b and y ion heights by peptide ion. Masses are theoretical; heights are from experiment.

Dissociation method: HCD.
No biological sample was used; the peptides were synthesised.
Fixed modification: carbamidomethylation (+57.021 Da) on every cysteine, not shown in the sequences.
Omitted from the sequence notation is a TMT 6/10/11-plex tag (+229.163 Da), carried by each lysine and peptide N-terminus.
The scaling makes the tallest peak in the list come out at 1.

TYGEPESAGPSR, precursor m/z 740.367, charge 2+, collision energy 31
	(175.119, 0.150) [y1]
	(331.218, 0.450) [b1]
	(359.204, 0.040) [y3]
	(416.225, 0.140) [y4]
	(494.281, 0.210) [b2]
	(551.303, 0.060) [b3]
	(574.294, 0.550) [y6]
	(680.345, 1.000) [b4]
	(800.390, 1.000) [y8]
	(906.441, 0.470) [b6]
	(929.432, 0.070) [y9]
	(986.454, 0.310) [y10]
	(993.473, 0.220) [b7]
	(1064.510, 0.230) [b8]
	(1121.531, 0.240) [b9]
	(1149.517, 0.470) [y11]
	(1305.616, 0.070) [b11]

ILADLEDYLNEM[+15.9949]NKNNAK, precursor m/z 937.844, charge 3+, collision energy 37
	(343.254, 1.000) [b1]
	(376.276, 0.360) [y1]
	(447.313, 0.210) [y2]
	(456.338, 0.600) [b2]
	(516.832, 0.140) [y5(2+)]
	(527.375, 0.340) [b3]
	(561.356, 0.230) [y3]
	(573.853, 0.170) [y6(2+)]
	(642.402, 0.910) [b4]
	(647.371, 0.050) [y7(2+)]
	(675.399, 0.240) [y4]
	(711.892, 0.040) [y8(2+)]
	(755.486, 0.260) [b5]
	(768.914, 0.050) [y9(2+)]
	(884.529, 0.230) [b6]
	(906.988, 0.080) [y11(2+)]
	(999.556, 0.600) [b7]
	(1032.657, 0.050) [y5]
	(1085.564, 0.040) [y14(2+)]
	(1162.619, 0.170) [b8]
	(1275.703, 0.090) [b9]
	(1389.746, 0.040) [b10]
	(1518.789, 0.030) [b11]

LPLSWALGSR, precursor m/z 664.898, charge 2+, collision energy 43
	(175.119, 0.370) [y1]
	(262.151, 0.060) [y2]
	(319.172, 0.120) [y3]
	(343.254, 1.000) [b1]
	(432.257, 0.110) [y4]
	(440.307, 0.050) [b2]
	(503.294, 0.110) [y5]
	(553.391, 0.100) [b3]
	(640.423, 0.200) [b4]
	(689.373, 0.070) [y6]
	(776.405, 0.130) [y7]
	(826.502, 0.070) [b5]
	(889.489, 0.060) [y8]
	(897.540, 0.090) [b6]
	(986.542, 0.660) [y9]
	(1010.624, 0.010) [b7]

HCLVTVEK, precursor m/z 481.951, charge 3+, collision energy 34
	(264.134, 0.590) [b2(2+)]
	(302.697, 0.020) [y3(2+)]
	(320.676, 0.480) [b3(2+)]
	(367.229, 0.240) [b1]
	(370.210, 0.130) [b4(2+)]
	(376.276, 0.400) [y1]
	(420.734, 0.060) [b5(2+)]
	(505.318, 1.000) [y2]
	(527.260, 0.580) [b2]
	(604.387, 0.410) [y3]
	(640.344, 0.480) [b3]
	(705.434, 0.770) [y4]
	(739.412, 0.190) [b4]
	(804.503, 0.120) [y5]
	(840.460, 0.050) [b5]

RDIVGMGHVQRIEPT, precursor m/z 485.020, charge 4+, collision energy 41
	(120.066, 0.050) [y1]
	(193.639, 0.040) [b1(2+)]
	(217.118, 0.390) [y2]
	(251.153, 0.340) [b2(2+)]
	(307.695, 0.040) [b3(2+)]
	(365.869, 0.090) [b8(3+)]
	(385.740, 0.260) [b5(2+)]
	(398.892, 0.020) [b9(3+)]
	(441.578, 0.060) [b10(3+)]
	(451.260, 0.290) [b6(2+)]
	(479.771, 1.000) [b7(2+)]
	(493.612, 0.300) [b11(3+)]
	(501.298, 0.060) [b2]
	(531.307, 0.110) [b12(3+)]
	(548.300, 0.370) [b8(2+)]
	(574.321, 0.110) [b13(3+)]
	(597.834, 0.080) [b9(2+)]
	(615.346, 0.050) [y5]
	(661.864, 0.080) [b10(2+)]
	(743.405, 0.190) [y6]
	(770.472, 0.090) [b5]
	(842.473, 0.170) [y7]
	(901.513, 0.030) [b6]
	(958.534, 0.180) [b7]

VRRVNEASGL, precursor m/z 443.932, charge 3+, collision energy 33
	(132.102, 0.490) [y1]
	(189.123, 0.340) [y2]
	(276.155, 0.040) [y3]
	(321.224, 0.020) [b3(2+)]
	(370.758, 0.020) [b4(2+)]
	(427.780, 0.040) [b5(2+)]
	(492.301, 0.270) [b6(2+)]
	(527.820, 0.210) [b7(2+)]
	(571.336, 0.330) [b8(2+)]
	(599.846, 1.000) [b9(2+)]